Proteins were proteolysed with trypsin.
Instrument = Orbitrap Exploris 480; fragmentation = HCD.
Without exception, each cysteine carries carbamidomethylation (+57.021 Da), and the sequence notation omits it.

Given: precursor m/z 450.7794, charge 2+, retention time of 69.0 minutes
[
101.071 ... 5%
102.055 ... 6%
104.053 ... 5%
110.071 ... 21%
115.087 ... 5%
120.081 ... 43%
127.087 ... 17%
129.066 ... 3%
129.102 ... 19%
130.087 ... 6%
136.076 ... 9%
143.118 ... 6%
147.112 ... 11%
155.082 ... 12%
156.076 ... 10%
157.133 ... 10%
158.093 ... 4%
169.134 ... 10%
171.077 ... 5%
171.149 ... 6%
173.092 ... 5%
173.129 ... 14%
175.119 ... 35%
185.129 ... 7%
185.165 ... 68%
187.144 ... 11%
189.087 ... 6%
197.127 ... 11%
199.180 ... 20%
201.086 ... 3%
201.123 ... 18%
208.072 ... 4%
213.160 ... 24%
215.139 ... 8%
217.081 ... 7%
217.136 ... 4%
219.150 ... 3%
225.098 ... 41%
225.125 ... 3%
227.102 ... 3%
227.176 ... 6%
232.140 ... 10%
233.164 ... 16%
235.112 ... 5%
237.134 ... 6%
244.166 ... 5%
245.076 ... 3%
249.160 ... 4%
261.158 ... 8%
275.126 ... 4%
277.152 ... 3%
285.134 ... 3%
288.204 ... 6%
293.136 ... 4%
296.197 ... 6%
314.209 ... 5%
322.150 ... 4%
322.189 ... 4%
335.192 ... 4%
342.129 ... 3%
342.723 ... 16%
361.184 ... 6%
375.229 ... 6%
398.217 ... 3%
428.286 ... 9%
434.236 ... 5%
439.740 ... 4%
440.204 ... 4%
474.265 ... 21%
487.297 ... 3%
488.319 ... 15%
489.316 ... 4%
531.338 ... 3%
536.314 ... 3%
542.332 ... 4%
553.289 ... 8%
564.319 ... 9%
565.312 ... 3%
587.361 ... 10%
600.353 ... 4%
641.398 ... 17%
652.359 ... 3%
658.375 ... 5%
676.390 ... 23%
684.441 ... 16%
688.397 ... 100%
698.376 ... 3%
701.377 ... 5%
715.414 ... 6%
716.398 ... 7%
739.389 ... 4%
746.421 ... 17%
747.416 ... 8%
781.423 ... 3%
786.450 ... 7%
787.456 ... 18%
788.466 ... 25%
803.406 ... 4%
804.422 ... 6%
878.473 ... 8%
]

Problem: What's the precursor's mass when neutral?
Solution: 899.544 Da; that is (m/z − 1.00728) times 2.

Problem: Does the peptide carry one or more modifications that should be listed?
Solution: The answer is no.

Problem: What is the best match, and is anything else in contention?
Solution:
* IVTILEGR (0.99)

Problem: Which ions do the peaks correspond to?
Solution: 688.397 [y6], 185.165 [a2], 175.119 [y1], 213.160 [b2], 474.265 [y4], 787.456 [y7], 232.140 [y2], 587.361 [y5], 361.184 [y3], 296.197 [b3-H2O], 102.055 [Imm-E], 314.209 [b3], 158.093 [y1-NH3]

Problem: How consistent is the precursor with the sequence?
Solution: The error is +0.3 ppm, given a calculated m/z of 450.7793.

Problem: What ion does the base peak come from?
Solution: m/z 688.397 is assigned as y6, that is, the last 6 residues (TILEGR), charge 1+.

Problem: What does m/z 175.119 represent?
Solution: The m/z 175.119 peak is y1, meaning the last residue (R), charge 1+.

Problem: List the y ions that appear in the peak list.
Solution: y1, y2, y3, y4, y5, y6 and y7.